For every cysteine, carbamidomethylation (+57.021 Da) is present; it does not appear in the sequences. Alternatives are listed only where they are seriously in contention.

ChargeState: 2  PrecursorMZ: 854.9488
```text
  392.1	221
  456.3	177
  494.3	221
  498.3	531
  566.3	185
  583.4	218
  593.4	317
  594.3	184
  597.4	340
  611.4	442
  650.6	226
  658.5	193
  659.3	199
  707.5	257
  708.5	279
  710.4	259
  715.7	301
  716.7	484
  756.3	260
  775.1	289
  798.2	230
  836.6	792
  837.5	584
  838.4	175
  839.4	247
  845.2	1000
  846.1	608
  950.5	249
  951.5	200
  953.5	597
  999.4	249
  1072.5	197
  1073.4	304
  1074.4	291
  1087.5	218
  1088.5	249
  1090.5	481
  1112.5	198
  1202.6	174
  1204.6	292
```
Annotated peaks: {"597.4": "y5", "710.4": "y6", "839.4": "y7", "953.5": "y8", "1090.5": "y9", "1204.6": "y10", "659.3": "y11++", "716.7": "y12++", "392.1": "b3", "756.3": "b6", "999.4": "b8", "1112.5": "b9"}
Best candidate: LYDLNHNEIGELIR(+10) [0.99]
PTMs: a heavy SILAC label on R14; Chemical formula: C69[13C]6H119N17[15N]4O24; Monoisotopic mass: 1707.8820 Da; Precursor mass error: +0.6 ppm; Matched intensity: 30%; From protein: U5 small nuclear ribonucleoprotein 200 kDa helicase (SNRNP200, O75643); Protein positions: 1153-1166; Species: Homo sapiens; Residues the ladder does not order: L1-Y2, G10-R14

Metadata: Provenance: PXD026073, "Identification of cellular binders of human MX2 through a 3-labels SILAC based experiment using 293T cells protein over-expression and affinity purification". The sample comes from Homo sapiens. Peptides were generated by digestion with trypsin. Instrument: LTQ Orbitrap Velos. Fragment tolerance: 0.5 m/z.